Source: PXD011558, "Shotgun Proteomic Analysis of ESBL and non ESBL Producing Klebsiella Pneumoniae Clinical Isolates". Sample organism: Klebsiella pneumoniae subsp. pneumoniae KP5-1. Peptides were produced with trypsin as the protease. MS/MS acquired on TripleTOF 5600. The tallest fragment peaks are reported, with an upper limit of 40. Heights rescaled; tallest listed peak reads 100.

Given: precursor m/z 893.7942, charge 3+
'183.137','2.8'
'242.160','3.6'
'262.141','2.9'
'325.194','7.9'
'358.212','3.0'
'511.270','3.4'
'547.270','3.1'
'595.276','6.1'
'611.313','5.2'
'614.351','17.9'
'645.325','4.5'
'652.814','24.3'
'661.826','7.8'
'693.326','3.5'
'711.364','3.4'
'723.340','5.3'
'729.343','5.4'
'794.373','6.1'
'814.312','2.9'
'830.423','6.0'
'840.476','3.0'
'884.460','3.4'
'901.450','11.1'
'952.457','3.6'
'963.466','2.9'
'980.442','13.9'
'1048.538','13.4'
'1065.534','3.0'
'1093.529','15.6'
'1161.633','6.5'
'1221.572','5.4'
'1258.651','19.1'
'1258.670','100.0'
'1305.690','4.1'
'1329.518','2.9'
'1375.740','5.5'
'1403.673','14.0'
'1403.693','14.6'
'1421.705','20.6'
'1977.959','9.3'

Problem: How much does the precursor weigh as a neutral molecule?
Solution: Multiplying (m/z − 1.00728) by 3 gives a neutral mass of 2678.361 Da.

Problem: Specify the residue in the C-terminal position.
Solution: K, lysine.

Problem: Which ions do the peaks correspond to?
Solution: 262.141: y(2) +DK | 614.351: y(6) | 830.423: y(8) +TD | 901.450: y(9) +A | 1048.538: y(10) +F | 1161.633: y(11) +L | 1258.670: y(12) +P | 595.276: b(5) | 723.340: b(6) +Q | 794.373: b(7) +A | 980.442: b(8) +W | 1093.529: b(9) +L | 547.270: b(9)++ | 1221.572: b(10) +Q | 611.313: b(10)++ | 661.826: b(11)++ +T | 1421.705: b(12) +V | 711.364: b(12)++ | 884.460: y(9)-NH3 | 963.466: b(8)-NH3 | 652.814: b(11)-H2O++ | 1403.693: b(12)-H2O | 1258.651: b(23)-NH3++ | 952.457: a(8) | 1065.534: a(9) | 358.212: int PLF | 645.325: int PLFATD

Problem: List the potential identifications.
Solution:
#1 TELNHQAWLQTVPLFATDPAALDK	99%

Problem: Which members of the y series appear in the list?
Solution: y2, y6, y8, y9, y10, y11 and y12.